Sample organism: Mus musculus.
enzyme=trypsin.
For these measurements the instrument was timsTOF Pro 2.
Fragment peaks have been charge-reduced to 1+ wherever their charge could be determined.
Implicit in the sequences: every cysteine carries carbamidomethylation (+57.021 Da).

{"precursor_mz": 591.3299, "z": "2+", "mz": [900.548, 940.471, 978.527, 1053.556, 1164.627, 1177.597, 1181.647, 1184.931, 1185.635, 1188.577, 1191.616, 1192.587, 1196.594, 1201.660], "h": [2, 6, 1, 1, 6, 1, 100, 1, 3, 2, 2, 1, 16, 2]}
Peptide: KLGFTGSTSVGK - high
Mods: none; Calculated monoisotopic mass: 1180.6452 Da; Precursor error: +0.1 ppm; Matched intensity: 75%; Bond coverage: 3 of 11; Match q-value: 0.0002; Source protein: Mitochondrial 10-formyltetrahydrofolate dehydrogenase (Aldh1l2, Q8K009); Location: 666-677; Organism: Mus musculus; Measured neutral mass: 1180.645 Da; Order not shown by the fragments: G3-V10, G11-K12
Assignments: 1181.647 [precursor]; 940.471 [y10]; 1053.556 [y11]; 978.527 [b10]